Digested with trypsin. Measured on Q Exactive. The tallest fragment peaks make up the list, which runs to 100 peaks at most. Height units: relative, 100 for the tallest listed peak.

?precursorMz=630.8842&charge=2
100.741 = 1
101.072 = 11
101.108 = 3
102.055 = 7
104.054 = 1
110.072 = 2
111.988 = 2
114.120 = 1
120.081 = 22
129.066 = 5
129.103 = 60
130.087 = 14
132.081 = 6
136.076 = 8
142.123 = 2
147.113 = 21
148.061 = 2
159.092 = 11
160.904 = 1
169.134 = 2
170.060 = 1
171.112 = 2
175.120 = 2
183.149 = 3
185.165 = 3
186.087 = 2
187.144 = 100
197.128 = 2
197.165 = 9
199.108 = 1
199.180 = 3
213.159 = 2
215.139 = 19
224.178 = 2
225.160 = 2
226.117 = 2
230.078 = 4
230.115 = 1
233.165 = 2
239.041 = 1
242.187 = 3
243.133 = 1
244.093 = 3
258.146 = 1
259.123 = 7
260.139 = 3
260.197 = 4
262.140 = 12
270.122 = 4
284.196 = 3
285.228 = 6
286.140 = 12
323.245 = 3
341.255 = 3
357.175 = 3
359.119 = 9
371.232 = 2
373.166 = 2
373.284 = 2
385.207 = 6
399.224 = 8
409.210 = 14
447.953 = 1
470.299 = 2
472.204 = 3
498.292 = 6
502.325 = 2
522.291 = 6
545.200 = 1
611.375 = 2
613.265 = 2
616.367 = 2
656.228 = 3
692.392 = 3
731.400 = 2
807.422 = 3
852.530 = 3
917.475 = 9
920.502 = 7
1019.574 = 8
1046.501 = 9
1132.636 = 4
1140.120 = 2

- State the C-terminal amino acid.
  That is lysine (K).

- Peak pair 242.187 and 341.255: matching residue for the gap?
  The difference is 99.068, which corresponds to valine (V), residue mass 99.068.

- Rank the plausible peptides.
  {"KLVIDGIIFDK": "almost certain, 99%"}

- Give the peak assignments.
  y1 (147.113), y2 (262.140), y3 (409.210), y4 (522.291), y6 (692.392), y7 (807.422), y8 (920.502), y9 (1019.574), b2 (242.187), b3 (341.255), y1-H2O (129.103), y1-NH3 (130.087), b2-H2O (224.178), b2-NH3 (225.160), b3-H2O (323.245), a1 (101.108), int(GII) (284.196), int(IDG) (286.140), int(VIDG) (385.207), int(IDGI) (399.224), immonium F (120.081)

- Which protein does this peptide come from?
  DUF1565 domain-containing protein (HMPREF9195_00873, A0AA87NR68, Treponema medium), residues 129 to 139; it is shared, with other genes numbering 1.

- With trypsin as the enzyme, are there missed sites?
  Cleavage did not occur after K1; the total is 1.